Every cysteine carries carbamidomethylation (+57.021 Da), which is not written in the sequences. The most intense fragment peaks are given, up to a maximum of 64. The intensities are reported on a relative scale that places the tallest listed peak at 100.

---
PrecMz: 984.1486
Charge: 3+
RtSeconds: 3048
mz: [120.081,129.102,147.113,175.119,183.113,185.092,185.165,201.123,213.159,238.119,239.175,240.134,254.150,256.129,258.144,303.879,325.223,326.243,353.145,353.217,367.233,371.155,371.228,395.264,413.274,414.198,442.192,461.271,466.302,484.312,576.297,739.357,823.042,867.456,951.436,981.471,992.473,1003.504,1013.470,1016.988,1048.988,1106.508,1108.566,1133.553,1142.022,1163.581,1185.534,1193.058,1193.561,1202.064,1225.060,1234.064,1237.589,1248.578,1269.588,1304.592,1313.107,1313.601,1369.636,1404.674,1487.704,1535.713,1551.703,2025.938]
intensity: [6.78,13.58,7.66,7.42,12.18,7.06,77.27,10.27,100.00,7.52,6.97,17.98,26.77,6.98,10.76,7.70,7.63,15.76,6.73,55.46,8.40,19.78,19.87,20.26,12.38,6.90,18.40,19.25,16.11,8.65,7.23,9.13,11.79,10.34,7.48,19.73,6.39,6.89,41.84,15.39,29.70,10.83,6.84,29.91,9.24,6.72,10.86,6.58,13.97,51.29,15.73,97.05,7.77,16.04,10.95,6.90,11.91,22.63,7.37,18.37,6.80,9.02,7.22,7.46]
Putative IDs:
1. VIISAPSADAPMFVM[Oxidation]GVN[Deamidated]HEKYDNSLK	toss-up, 55%
2. VIISAPSADAPM[Oxidation]FVMGVN[Deamidated]HEKYDNSLK	toss-up, 45%
These differ only in where the modification sits.
Measured neutral mass: 2949.424 Da
Annotation for the leading candidate:
m/z 120.081: imm. F
m/z 129.102: y1-H2O
m/z 147.113: y1
m/z 183.113: IS-H2O internal
m/z 185.092: PS internal
m/z 185.165: a2
m/z 201.123: IS internal
m/z 213.159: b2
m/z 238.119: SAP-H2O internal
m/z 240.134: EK-H2O internal
m/z 256.129: SAP internal
m/z 258.144: EK internal
m/z 326.243: b3
m/z 371.155: PSAD internal
m/z 395.264: b4-H2O
m/z 413.274: b4
m/z 442.192: PSADA internal
m/z 461.271: y4
m/z 466.302: b5-H2O
m/z 484.312: b5
m/z 576.297: y5
m/z 739.357: y6
m/z 867.456: y7
m/z 981.471: y17-CH4SO 2+
m/z 1013.470: y17 2+
m/z 1016.988: y18-CH4SO 2+
m/z 1048.988: y18 2+
m/z 1106.508: y19 2+
m/z 1133.553: y9
m/z 1142.022: y20 2+
m/z 1185.534: y21 2+
m/z 1202.064: y22-CH4SO 2+
m/z 1225.060: y22-H2O 2+
m/z 1234.064: y22 2+
m/z 1237.589: y23-CH4SO 2+
m/z 1248.578: y10
m/z 1269.588: y23 2+
m/z 1304.592: y24-NH3 2+
m/z 1313.107: y24 2+
m/z 1313.601: y24 2+ M+1
m/z 1369.636: y25 2+
m/z 1404.674: y12
m/z 1487.704: y13-CH4SO
m/z 1551.703: y13
m/z 2025.938: y17

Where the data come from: This one is from Homo sapiens. Enzymatic digestion was performed using trypsin. Spectra were recorded on Q Exactive using HCD fragmentation.